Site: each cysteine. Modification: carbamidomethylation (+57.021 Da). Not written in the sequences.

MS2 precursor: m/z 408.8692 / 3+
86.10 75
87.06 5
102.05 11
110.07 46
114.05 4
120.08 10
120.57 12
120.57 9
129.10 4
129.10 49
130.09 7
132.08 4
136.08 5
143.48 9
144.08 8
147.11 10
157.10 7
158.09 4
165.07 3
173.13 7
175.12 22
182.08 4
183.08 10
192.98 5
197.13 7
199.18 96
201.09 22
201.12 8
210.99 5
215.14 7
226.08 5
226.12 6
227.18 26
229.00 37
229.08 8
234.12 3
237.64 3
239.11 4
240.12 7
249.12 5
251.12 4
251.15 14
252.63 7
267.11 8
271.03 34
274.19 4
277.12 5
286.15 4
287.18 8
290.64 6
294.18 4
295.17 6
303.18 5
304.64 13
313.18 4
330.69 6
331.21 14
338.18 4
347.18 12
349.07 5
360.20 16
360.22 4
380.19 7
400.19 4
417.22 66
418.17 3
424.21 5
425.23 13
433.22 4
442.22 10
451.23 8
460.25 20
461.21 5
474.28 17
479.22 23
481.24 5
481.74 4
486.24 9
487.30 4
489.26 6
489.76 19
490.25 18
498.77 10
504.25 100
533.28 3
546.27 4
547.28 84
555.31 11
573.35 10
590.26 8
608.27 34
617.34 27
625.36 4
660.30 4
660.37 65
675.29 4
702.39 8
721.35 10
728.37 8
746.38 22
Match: [Delta:H(2)C(2)]-DSLHELSGGQR, moderate, 80%
Fragment annotation:
imm L/I 86.10
imm E 102.05
imm H 110.07
a1 114.05
y1-NH3 158.09
int SL-CO 173.13
y1 175.12
a2 201.09
int SL 201.12
b2 229.08
int HE-CO 239.11
b4++ 240.12
int LH 251.15
y5++ 252.63
int HE 267.11
y2-NH3 286.15
y2 303.18
b5++ 304.64
y3 360.20
int LHE 380.19
y4-NH3 400.19
y4 417.22
y8-H2O++ 433.22
y8++ 442.22
a4 451.23
b4-H2O 461.21
b4 479.22
y5-H2O 486.24
y9-H2O++ 489.76
y9-NH3++ 490.25
y9++ 498.77
y5 504.25
y10-H2O++ 533.28
b5-H2O 590.26
b5 608.27
y6 617.34
b6 721.35
y7-H2O 728.37
y7 746.38

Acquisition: The sample under study is from Caenorhabditis elegans. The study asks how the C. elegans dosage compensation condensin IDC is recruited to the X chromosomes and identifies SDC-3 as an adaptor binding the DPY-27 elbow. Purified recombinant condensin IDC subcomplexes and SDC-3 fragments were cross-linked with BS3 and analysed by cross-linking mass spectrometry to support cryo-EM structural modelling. Sample conditions: treatment: BS3 cross-linking; dose: 0.5 mM BS3; extract: in-gel trypsin digest of cross-linked bands. Protease: trypsin. Instrument: Orbitrap Ascend.